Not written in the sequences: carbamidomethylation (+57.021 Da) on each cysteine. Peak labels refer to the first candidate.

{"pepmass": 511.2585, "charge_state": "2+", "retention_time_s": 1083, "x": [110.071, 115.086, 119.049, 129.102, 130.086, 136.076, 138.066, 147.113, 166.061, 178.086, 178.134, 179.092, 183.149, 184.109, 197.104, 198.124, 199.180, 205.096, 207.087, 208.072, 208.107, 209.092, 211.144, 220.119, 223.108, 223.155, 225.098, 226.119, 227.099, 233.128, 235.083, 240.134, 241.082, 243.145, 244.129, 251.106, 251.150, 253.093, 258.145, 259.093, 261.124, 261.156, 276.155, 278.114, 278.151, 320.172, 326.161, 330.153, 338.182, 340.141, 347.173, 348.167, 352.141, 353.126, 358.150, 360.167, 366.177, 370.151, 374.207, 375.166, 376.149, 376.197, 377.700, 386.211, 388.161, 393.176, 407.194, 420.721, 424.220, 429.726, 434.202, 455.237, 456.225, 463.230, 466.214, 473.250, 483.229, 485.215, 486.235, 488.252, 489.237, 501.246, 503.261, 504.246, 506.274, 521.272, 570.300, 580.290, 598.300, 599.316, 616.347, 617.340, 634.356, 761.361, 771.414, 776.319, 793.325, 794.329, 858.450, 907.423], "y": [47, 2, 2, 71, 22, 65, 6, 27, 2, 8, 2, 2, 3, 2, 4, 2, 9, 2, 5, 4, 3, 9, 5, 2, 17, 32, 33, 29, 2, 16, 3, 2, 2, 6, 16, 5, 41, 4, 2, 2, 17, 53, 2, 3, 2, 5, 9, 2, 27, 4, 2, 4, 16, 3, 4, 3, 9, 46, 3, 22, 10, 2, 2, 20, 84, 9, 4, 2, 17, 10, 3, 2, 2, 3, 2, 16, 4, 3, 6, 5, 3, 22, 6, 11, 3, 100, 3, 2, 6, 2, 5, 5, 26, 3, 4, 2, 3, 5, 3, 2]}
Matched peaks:
- y4+, 521.272
- b3+, 388.161
- y1-H2O+, 129.102
- imm Y, 136.076
- y2+, 261.156
- imm H, 110.071
- b3-H2O+, 370.151
- int. HL, 251.150
- int. SH, 225.098
- int. HL-CO, 223.155
- y1+, 147.113
- int. SHL, 338.182
- y5+, 634.356
- y1-NH3+, 130.086
- b4+, 501.246
- int. PYN, 375.166
- y6++, 386.211
- int. PY, 261.124
- a2+, 223.108
- y3+, 424.220
- y2-NH3+, 244.129
- int. PY-CO, 233.128
- a4+, 473.250
- y4-NH3+, 504.246
- y7++, 429.726
- y4-H2O+, 503.261
- b5+, 598.300
- y2-H2O+, 243.145
- int. SHL-H2O, 320.172
- int. LPYN, 488.252
- int. LP, 211.144
- int. SH-H2O, 207.087
- b2+, 251.106
- int. SH-CO, 197.104
- y6+, 771.414
- y3-NH3+, 407.194
- int. YN, 278.114
- int. LPY, 374.207
- b6+, 761.361
- y7+, 858.450
- a5+, 570.300
- int. LP-CO, 183.149
- a3+, 360.167
- y7-H2O++, 420.721
- y6-NH3++, 377.700
- b5-H2O+, 580.290
Possible peptides:
- YSHLPYNK (0.99)
PTMs: none
Chemical formula: C48H68N12O13
Precursor mass error: -0.4 ppm
Backbone bonds with an ion: 7 of 7
Order not fixed by the main ion series: none

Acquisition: Conditions of this sample: run type: standard. Ion dissociation was performed by HCD. Material: synthetic peptides.